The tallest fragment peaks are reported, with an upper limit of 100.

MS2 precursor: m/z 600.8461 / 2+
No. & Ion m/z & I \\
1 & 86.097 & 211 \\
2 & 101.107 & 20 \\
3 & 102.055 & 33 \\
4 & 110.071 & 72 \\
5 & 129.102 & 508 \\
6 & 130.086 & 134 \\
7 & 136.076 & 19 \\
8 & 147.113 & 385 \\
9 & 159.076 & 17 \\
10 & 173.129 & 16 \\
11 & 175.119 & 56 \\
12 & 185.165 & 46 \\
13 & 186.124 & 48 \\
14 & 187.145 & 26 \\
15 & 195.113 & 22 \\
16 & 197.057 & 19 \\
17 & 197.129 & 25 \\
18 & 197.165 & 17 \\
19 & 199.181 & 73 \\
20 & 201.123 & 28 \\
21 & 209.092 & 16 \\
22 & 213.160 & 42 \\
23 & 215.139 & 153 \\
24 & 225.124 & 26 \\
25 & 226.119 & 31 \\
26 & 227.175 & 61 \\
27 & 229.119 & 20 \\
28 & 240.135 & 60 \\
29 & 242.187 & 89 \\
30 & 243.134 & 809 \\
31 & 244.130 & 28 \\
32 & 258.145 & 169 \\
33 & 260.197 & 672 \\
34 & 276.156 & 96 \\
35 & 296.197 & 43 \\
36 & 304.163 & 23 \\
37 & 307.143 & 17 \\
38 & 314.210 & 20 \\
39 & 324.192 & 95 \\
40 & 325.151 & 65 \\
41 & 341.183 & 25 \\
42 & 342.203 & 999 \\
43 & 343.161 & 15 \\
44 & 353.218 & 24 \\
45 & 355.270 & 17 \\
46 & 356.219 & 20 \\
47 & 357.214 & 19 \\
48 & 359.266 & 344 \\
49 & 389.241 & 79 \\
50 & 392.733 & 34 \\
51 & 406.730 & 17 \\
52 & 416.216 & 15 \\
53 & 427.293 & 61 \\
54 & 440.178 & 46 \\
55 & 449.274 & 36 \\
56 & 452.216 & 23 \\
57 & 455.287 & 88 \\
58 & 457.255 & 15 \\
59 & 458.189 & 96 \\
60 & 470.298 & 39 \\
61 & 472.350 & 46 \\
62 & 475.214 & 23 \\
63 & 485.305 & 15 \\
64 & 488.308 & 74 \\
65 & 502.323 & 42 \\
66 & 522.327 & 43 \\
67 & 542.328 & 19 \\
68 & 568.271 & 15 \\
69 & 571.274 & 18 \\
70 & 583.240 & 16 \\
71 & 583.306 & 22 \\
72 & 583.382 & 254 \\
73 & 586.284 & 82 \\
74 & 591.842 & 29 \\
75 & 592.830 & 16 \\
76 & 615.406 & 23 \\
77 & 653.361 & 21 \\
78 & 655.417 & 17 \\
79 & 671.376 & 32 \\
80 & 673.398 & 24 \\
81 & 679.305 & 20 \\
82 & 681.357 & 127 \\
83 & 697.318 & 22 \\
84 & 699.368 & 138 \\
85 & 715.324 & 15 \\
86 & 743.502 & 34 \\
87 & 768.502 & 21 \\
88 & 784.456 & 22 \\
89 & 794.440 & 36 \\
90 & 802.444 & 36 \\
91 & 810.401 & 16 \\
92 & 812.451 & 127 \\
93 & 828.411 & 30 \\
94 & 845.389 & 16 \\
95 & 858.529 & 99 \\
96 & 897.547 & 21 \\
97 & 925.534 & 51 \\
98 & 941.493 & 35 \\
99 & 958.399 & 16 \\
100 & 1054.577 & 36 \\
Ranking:
  ILN[+0.9840]KLDNEIK (confident)
Modifications: deamidation on N3
Elemental formula: C53H93N13O18
Matched intensity: 63%
Backbone bonds with an ion: 7 of 9
Precursor neutral mass: 1199.678 Da
Residues whose order the peaks leave open: D6-N7
Ion assignments:
86.097  Imm-L/I
101.107  Imm-K
102.055  Imm-E
129.102  y1-H2O
130.086  y1-NH3
147.113  y1
199.181  a2
201.123  internal LN[+0.9840]-CO
215.139  internal EI-CO
225.124  internal EI-H2O
227.175  b2
229.119  internal LN[+0.9840]
242.187  y2-H2O
243.134  internal EI
244.130  internal N[+0.9840]K
260.197  y2
314.210  a3
324.192  b3-H2O
342.203  b3
343.161  internal LDN
357.214  internal LN[+0.9840]K
389.241  y3
406.730  b7++
470.298  b4
583.382  b5
591.842  p-H2O++
784.456  a7
794.440  b7-H2O
812.451  b7
941.493  b8
1054.577  b9

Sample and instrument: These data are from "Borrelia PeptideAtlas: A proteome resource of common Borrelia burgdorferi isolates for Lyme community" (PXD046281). The biological source of the sample is Borreliella burgdorferi. Sample conditions: run type: fraction series; strain: B31-5A4; extract: total proteome, high pH reversed-phase fractionation; fraction: fraction 9.